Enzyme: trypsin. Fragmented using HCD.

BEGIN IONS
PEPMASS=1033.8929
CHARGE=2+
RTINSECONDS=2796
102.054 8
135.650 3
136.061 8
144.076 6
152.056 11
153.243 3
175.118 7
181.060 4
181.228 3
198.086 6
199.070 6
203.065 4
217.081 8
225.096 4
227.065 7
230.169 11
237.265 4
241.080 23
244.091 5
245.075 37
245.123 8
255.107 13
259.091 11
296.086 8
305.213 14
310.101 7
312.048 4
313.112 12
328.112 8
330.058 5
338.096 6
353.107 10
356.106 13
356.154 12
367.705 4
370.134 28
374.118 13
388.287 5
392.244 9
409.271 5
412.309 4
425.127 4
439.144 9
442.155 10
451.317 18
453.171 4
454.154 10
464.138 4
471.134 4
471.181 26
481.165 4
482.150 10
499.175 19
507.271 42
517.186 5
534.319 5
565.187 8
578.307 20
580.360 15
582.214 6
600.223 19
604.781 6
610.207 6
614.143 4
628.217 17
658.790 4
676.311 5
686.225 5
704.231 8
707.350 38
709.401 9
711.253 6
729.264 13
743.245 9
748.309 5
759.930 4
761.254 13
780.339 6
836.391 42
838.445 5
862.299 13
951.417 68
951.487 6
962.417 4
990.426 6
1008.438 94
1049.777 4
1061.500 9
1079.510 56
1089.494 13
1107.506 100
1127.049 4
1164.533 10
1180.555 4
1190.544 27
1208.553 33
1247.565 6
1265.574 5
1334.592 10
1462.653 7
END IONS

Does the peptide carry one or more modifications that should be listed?
Yes, report a TMTpro tag on the N-terminus and phosphorylation on S11.

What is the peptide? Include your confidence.
(tmtpro)-SDAEEDGVTGS(ph)QDEED
Match confidence: 99%
Alternatives: none found

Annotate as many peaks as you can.
102.05 -> immonium E, 241.08 -> internal EE-H2O, 244.09 -> internal QD, 245.08 -> y2-H2O, 259.09 -> internal EE, 305.21 -> intact tag, 374.12 -> y3-H2O, 392.24 -> b1, 507.27 -> b2, 578.31 -> b3, 704.23 -> y6-H3PO4, 707.35 -> b4, 761.25 -> y7-H3PO4, 836.39 -> b5, 862.30 -> y8-H3PO4, 951.42 -> b6, 990.43 -> b7-H2O, 1008.44 -> b7, 1079.51 -> a8, 1089.49 -> b8-H2O, 1107.51 -> b8, 1180.56 -> a9, 1190.54 -> b9-H2O, 1208.55 -> b9, 1247.57 -> b10-H2O, 1265.57 -> b10, 1334.59 -> b11-H3PO4, 1462.65 -> b12-H3PO4

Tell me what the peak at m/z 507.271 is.
That peak, m/z 507.271, is b2: the first 2 residues (SD), charge 1+.

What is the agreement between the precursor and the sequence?
m/z (calc) = 1033.8978; error = -4.7 ppm.

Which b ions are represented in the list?
b1, b2, b3, b4, b5, b6, b7, b8, b9 and b10.